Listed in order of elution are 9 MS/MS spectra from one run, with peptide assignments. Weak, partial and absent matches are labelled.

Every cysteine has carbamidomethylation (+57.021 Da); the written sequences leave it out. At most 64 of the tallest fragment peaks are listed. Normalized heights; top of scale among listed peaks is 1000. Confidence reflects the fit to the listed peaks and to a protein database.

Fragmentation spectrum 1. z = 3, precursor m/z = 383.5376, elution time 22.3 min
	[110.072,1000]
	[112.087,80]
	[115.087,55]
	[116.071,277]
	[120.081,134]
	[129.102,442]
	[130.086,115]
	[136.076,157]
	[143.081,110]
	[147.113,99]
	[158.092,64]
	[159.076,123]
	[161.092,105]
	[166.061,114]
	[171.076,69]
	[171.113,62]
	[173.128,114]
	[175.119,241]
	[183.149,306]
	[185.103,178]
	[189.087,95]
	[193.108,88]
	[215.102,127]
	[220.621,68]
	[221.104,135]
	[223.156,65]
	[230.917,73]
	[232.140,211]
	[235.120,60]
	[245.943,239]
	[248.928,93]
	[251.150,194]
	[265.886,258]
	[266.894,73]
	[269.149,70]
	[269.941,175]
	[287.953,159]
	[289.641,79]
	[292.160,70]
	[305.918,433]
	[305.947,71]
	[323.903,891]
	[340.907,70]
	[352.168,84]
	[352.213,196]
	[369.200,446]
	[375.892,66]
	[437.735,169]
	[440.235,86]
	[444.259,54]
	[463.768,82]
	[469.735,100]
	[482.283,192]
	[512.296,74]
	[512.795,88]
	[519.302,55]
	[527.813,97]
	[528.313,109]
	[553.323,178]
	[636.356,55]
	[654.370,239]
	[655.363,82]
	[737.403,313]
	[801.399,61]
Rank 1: PLHM(+15.99)TALHGR - very high
Fragment ions: 175.119: y1; 232.140: y2; 369.200: y3; 185.103: y3²⁺; 482.283: y4; 553.323: y5; 654.370: y6; 801.399: y7; 469.735: y8²⁺; 158.092: y1-NH3; 636.356: y6-H2O; 737.403: y7-CH4SO; 437.735: y8-CH4SO²⁺; 289.641: b5-H2O²⁺; 183.149: a2; 110.072: immonium H; 112.087: immonium R-NH3

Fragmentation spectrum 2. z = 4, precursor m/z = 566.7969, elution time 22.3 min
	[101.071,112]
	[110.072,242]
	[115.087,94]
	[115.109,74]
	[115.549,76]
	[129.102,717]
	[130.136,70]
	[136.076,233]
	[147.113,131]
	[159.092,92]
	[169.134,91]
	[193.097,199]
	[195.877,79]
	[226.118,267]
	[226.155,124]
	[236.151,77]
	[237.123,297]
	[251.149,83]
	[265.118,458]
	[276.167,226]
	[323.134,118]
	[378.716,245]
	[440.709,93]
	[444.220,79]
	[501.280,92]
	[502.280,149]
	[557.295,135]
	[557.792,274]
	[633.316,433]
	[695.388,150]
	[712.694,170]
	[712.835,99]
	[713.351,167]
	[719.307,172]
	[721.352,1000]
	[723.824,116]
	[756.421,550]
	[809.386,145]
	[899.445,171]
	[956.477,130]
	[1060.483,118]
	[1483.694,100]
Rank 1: KPQLNNKPQRPSQN(+0.98)GCQIR - high
Fragment ions: 633.316: y5; 1060.483: y9; 721.352: y12²⁺; 899.445: y15²⁺; 712.694: y18³⁺; 226.155: b2; 695.388: b6; 712.835: y12-NH3²⁺; 101.071: immonium Q

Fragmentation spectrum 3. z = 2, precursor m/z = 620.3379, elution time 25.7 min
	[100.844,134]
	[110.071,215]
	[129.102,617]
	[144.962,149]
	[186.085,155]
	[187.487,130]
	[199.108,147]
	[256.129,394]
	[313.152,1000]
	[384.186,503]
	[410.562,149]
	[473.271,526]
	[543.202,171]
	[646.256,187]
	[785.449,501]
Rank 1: (+27.99)-VAGGAAPSKPASAK - low
Fragment ions: 473.271: y5; 785.449: y8; 199.108: b2; 256.129: b3; 313.152: b4; 384.186: b5; 129.102: y1-H2O; 186.085: int. AGG

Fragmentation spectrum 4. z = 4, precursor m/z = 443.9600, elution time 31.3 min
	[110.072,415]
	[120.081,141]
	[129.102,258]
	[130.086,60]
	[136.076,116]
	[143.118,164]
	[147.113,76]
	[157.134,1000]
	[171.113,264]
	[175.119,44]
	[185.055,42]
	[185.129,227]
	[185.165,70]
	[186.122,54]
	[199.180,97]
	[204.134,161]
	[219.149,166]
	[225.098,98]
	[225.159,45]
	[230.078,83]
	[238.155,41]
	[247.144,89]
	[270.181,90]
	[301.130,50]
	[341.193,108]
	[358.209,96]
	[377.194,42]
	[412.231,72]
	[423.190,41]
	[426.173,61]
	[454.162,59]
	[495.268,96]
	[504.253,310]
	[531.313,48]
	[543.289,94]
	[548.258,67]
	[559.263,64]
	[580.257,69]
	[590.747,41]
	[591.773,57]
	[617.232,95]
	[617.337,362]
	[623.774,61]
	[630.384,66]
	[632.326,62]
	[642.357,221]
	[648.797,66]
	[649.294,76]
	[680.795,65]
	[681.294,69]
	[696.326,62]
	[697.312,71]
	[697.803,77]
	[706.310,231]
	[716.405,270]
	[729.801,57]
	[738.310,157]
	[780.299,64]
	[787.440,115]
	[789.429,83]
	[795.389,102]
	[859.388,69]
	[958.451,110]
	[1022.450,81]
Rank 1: ALLN(+0.98)NSHYYHM(+15.99)AHGK - moderate; else ALLNN(+0.98)SHYYHM(+15.99)AHGK - very low
Same sequence; the site is what is uncertain.
Fragment ions under the best match: 147.113: y1; 204.134: y2; 341.193: y3; 412.231: y4; 559.263: y5; 696.326: y6; 859.388: y7; 1022.450: y8; 580.257: y9²⁺; 623.774: y10²⁺; 680.795: y11²⁺; 738.310: y12²⁺; 185.129: b2; 129.102: y1-H2O; 130.086: y1-NH3; 186.122: y2-H2O; 495.268: y5-CH4SO; 632.326: y6-CH4SO; 795.389: y7-CH4SO; 958.451: y8-CH4SO; 548.258: y9-CH4SO²⁺; 591.773: y10-CH4SO²⁺; 648.797: y11-CH4SO²⁺; 706.310: y12-CH4SO²⁺; 729.801: y12-NH3²⁺; 157.134: a2; 110.072: immonium H; 136.076: immonium Y; 649.294: y11-CH4SO²⁺+i; 681.294: y11²⁺+i

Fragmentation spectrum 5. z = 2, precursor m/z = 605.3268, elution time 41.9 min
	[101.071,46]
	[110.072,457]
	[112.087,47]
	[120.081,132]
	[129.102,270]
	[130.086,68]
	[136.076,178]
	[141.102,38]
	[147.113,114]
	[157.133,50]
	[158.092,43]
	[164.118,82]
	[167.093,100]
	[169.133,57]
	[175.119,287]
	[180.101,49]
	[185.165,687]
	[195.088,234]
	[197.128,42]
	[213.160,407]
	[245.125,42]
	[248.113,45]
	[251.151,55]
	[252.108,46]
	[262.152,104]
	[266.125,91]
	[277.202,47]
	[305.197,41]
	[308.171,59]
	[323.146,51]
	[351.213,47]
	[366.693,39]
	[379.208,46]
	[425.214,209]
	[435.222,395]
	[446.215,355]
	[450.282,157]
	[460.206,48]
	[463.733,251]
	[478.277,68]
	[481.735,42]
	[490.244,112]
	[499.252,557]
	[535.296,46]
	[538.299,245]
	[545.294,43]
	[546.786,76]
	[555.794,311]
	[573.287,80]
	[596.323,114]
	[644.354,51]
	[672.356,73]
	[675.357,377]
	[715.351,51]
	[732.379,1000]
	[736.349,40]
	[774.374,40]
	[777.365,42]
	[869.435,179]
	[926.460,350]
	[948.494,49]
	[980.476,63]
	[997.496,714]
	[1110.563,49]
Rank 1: VLAGHGHLYSR - very high
Fragment ions: 175.119: y1; 262.152: y2; 425.214: y3; 538.299: y4; 675.357: y5; 732.379: y6; 366.693: y6²⁺; 869.435: y7; 435.222: y7²⁺; 926.460: y8; 463.733: y8²⁺; 997.496: y9; 499.252: y9²⁺; 555.794: y10²⁺; 213.160: b2; 478.277: b5; 535.296: b6; 672.356: b7; 158.092: y1-NH3; 245.125: y2-NH3; 715.351: y6-NH3; 980.476: y9-NH3; 490.244: y9-H2O²⁺; 546.786: y10-H2O²⁺; 185.165: a2; 450.282: a5; 596.323: prec-H2O²⁺; 167.093: int. GH-CO; 195.088: int. GH; 251.151: int. HL; 252.108: int. GHG; 266.125: int. AGH; 308.171: int. GHL; 323.146: int. AGHG; 379.208: int. LAGH; 110.072: immonium H; 112.087: immonium R-NH3; 136.076: immonium Y

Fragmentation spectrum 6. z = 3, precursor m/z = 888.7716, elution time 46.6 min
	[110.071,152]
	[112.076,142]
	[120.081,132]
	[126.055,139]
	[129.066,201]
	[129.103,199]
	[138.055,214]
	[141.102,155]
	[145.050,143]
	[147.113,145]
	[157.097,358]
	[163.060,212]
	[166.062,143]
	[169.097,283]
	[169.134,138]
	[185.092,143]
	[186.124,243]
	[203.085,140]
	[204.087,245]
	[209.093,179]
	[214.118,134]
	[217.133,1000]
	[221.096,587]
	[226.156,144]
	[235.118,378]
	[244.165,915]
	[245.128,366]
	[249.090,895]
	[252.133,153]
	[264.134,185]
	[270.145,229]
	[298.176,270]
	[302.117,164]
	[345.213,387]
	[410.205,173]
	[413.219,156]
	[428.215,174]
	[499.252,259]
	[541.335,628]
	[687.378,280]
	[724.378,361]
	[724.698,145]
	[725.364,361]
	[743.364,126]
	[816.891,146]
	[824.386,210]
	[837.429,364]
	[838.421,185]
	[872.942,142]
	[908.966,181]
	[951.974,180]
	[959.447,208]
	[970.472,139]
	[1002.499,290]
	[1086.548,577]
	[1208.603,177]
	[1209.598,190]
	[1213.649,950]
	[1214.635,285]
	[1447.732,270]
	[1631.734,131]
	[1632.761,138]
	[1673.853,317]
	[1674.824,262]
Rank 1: M(+15.99)TPFPATSAAPEPHPSTSTAQPVTPK - high
Fragment ions: 147.113: y1; 244.165: y2; 345.213: y3; 541.335: y5; 1213.649: y12; 1447.732: y14; 724.378: y14²⁺; 1673.853: y16; 837.429: y16²⁺; 872.942: y17²⁺; 951.974: y19²⁺; 1002.499: y20²⁺; 1086.548: y22²⁺; 1208.603: y24²⁺; 249.090: b2; 129.103: y1-H2O; 226.156: y2-H2O; 185.092: b2-CH4SO; 221.096: a2; 141.102: int. PA-CO; 169.097: int. PA; 217.133: int. PF-CO; 235.118: int. PH; 245.128: int. PF; 252.133: int. PAT-H2O; 270.145: int. PAT; 298.176: int. PVT; 413.219: int. PFPA; 428.215: int. PATSA; 499.252: int. PATSAA; 110.071: immonium H; 120.081: immonium F

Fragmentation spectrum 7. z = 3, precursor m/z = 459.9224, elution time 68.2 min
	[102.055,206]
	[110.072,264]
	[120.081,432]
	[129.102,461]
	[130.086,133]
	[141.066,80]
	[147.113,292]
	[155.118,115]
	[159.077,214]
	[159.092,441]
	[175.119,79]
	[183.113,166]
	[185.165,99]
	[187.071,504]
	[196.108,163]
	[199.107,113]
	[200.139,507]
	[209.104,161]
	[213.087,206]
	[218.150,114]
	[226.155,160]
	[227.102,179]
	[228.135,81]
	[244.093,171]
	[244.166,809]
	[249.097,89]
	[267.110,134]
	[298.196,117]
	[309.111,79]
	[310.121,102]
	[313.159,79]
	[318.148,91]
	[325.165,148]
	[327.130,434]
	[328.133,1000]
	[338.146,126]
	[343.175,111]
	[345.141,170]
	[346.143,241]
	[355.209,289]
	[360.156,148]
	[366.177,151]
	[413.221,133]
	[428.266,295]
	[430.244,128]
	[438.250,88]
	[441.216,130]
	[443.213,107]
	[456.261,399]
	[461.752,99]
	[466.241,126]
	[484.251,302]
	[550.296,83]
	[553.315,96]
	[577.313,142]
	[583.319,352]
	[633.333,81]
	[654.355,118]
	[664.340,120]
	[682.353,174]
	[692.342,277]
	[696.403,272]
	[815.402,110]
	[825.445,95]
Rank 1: (+27.99)-KWLPELVEHAK - moderate
Fragment ions: 147.113: y1; 218.150: y2; 355.209: y3; 484.251: y4; 583.319: y5; 696.403: y6; 825.445: y7; 413.221: y7²⁺; 461.752: y8²⁺; 343.175: b2; 456.261: b3; 553.315: b4; 682.353: b5; 130.086: y1-NH3; 200.139: y2-H2O; 466.241: y4-H2O; 325.165: b2-H2O; 438.250: b3-H2O; 664.340: b5-H2O; 129.102: a1; 428.266: a3; 338.146: int. EHA; 366.177: int. VEH; 102.055: immonium E; 110.072: immonium H; 159.092: immonium W

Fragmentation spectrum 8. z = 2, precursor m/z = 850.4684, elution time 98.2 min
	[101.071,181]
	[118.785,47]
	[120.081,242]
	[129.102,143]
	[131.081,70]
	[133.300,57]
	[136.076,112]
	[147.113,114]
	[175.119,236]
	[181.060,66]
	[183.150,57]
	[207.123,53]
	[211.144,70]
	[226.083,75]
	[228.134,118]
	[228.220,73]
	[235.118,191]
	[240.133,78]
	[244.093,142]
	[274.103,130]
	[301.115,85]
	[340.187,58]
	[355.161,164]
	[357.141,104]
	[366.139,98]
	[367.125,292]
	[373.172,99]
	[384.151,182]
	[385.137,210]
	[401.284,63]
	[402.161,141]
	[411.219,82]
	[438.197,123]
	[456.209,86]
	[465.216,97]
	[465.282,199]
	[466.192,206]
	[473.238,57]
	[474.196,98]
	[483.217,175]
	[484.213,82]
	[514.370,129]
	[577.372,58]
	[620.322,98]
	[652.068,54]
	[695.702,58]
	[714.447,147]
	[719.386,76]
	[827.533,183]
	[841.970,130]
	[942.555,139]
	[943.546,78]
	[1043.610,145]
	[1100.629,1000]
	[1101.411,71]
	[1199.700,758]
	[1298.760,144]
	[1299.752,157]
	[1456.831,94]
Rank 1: QN(+0.98)GTVVGTDIAELLLR - high; else Q(+0.98)NGTVVGTDIAELLLR - very low
Same sequence; the site is what is uncertain.
Fragment ions under the best match: 175.119: y1; 401.284: y3; 514.370: y4; 714.447: y6; 827.533: y7; 942.555: y8; 1043.610: y9; 1100.629: y10; 1199.700: y11; 1298.760: y12; 1456.831: y14; 244.093: b2; 301.115: b3; 402.161: b4; 226.083: b2-H2O; 384.151: b4-H2O; 385.137: b4-NH3; 483.217: b5-H2O; 101.071: a1; 274.103: int. N(+0.98)GT; 373.172: int. N(+0.98)GTV

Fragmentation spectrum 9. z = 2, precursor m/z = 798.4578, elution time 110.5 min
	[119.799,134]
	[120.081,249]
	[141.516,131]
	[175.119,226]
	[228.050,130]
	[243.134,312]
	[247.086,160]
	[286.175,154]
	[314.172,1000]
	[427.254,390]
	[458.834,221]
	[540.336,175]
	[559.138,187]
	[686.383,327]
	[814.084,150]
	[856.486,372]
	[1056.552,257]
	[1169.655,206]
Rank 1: (+27.99)-TIAIIAEGIPEALTR - high
Fragment ions: 175.119: y1; 686.383: y6; 856.486: y8; 1056.552: y10; 1169.655: y11; 243.134: b2; 314.172: b3; 427.254: b4; 540.336: b5; 286.175: a3

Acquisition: The sample was sourced from Homo sapiens. The sample: strain: VCaP; material: prostate cancer cell line. enzyme=trypsin. The fragmentation method was HCD, and the measurements were made on Q Exactive Plus.